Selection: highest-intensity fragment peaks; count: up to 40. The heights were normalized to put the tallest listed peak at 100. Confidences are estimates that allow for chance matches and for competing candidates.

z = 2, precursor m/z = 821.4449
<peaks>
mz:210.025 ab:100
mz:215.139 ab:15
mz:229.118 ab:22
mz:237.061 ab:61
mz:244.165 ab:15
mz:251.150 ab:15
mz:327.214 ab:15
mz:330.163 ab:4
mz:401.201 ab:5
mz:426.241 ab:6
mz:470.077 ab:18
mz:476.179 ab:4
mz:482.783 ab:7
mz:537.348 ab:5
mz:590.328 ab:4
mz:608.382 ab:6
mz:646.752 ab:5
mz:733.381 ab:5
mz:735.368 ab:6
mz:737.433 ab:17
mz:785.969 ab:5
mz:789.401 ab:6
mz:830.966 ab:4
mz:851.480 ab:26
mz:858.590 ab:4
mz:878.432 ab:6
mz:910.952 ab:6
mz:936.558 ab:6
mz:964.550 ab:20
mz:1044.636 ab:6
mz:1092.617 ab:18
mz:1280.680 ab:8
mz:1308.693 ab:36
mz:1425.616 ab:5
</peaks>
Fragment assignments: 327.214: b3, 537.348: b5, 737.433: b7, 851.480: b8, 426.241: b8^2, 964.550: b9, 482.783: b9^2, 1092.617: b10, 590.328: b11^2, 1308.693: b12, 936.558: a9
ID: RVAPLAENLQSELTT 0.99
Elemental formula: C70H120N20O25; Calculated monoisotopic mass: 1640.8733 Da; Error: +1.2 ppm; Matched intensity: 32%; Backbone bonds with an ion: 8 of 14; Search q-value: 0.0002

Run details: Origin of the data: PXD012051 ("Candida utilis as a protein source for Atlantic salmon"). The sample was prepared from Salmo salar. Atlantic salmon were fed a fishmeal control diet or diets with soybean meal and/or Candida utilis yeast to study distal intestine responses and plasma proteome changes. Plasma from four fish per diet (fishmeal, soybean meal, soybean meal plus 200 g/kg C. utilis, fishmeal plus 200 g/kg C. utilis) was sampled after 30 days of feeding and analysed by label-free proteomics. The sample: material: blood plasma. Enzyme used for proteolysis: trypsin. Acquired on Q Exactive.